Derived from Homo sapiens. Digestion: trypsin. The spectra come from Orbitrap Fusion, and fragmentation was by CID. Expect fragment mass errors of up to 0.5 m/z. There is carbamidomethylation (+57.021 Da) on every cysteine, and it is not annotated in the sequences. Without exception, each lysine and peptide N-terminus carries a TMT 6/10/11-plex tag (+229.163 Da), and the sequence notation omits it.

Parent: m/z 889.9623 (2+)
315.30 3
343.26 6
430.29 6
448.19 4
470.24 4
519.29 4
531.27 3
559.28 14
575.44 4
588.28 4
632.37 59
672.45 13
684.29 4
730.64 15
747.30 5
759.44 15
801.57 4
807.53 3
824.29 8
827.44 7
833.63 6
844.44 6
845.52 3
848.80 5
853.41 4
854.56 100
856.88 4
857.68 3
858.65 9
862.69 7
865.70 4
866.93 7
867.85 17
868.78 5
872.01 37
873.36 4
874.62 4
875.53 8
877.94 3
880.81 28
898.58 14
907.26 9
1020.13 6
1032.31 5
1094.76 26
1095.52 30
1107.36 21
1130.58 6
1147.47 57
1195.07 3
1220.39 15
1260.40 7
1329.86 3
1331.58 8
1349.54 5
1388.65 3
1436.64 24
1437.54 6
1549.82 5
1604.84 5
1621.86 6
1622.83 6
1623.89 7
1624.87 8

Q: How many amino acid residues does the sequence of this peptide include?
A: Number of residues: 14.

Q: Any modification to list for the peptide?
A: No, there is none to report.

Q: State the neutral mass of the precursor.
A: By the relation M = (m/z − 1.00728) × 2, M is 1777.910 Da.

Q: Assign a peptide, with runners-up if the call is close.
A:
1) ISELSLCDLAGSER | confident, 99%

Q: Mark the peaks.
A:
448.19,y4
519.29,y5
632.37,y6
747.30,y7
907.26,y8
1107.36,y10
1220.39,y11
1349.54,y12
1436.64,y13
343.26,b1
430.29,b2
559.28,b3
672.45,b4
759.44,b5
1032.31,b7
1147.47,b8
1260.40,b9
1331.58,b10
1388.65,b11
1604.84,b13
854.56,b6-H2O
315.30,a1
531.27,a3
844.44,a6
880.81,parent-H2O^2+
1437.54,y13 M+1

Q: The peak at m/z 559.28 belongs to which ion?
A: The peak at m/z 559.28 belongs to b3, i.e. the first 3 residues (ISE), charge 1+.

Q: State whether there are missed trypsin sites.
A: Count: 0.

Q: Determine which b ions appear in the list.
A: b1, b2, b3, b4, b5, b7, b8, b9, b10, b11 and b13.